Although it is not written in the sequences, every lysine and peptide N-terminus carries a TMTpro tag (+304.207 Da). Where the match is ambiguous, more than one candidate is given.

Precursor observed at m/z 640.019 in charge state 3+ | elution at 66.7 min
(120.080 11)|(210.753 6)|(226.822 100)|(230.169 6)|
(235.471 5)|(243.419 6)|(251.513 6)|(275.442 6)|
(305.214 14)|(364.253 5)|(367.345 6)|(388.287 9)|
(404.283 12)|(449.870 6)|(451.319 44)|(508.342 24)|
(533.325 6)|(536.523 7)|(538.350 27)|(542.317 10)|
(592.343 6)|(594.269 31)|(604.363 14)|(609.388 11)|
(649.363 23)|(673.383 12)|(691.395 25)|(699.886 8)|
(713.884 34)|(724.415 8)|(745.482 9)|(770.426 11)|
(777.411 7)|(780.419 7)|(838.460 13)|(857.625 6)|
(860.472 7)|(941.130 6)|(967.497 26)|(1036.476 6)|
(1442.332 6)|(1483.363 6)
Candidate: VEASFELNDASK
Conf.: near certain
Modified residues: only the fixed ones | Chemical formula: C72[13C]14H138N16[15N]4O28 | Intensity explained: 37% | Bond coverage: 10 of 11 | Specificity: one end was not made by the enzyme | Stretches of unproven order: L7-N8
Matched peaks: {"451.319": "y1", "538.350": "y2", "967.497": "b6", "691.395": "b4", "305.214": "tag ion", "604.363": "b3", "838.460": "b5", "404.283": "b1", "673.383": "b4-18", "120.080": "immonium F", "609.388": "y3", "724.415": "y4", "533.325": "b2"}

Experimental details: The digestion used trypsin. The mass spectrometer used for acquisition was Orbitrap Fusion Lumos.